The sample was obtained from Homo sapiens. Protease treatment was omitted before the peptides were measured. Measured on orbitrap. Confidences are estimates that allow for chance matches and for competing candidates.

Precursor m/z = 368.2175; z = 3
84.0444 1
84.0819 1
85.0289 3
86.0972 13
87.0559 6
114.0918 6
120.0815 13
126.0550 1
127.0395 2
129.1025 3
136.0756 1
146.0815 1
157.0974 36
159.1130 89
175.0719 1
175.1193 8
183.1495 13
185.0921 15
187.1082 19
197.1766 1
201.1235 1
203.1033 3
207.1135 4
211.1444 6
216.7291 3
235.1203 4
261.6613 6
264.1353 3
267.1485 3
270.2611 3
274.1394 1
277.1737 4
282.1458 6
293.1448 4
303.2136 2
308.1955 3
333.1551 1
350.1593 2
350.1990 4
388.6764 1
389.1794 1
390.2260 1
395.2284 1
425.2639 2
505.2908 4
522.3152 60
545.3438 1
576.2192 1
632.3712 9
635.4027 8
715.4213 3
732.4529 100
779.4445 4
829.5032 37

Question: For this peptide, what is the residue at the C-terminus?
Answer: R, arginine.

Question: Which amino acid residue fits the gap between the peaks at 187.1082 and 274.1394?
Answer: The peaks are 87.0312 apart, matching serine (S) with residue mass 87.0320.

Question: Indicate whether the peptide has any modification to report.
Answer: No, nothing to report.

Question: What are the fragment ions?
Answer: {"L/I immonium": 86.0972, "int. SP-CO": 157.0974, "a2": 159.1130, "y1": 175.1193, "int. PI-CO": 183.1495, "int. SP": 185.0921, "b2": 187.1082, "int. PI": 211.1444, "int. PH": 235.1203, "y4²⁺": 261.6613, "int. SPP-H2O": 264.1353, "b3": 274.1394, "y7³⁺": 277.1737, "int. SPP": 282.1458, "int. PPI": 308.1955, "int. SPPI": 395.2284, "y3": 425.2639, "y4-NH3": 505.2908, "y4": 522.3152, "y5": 635.4027, "y6-NH3": 715.4213, "y6": 732.4529, "y7": 829.5032}

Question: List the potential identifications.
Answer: SVSPPIPHLR
Posterior probability: 0.99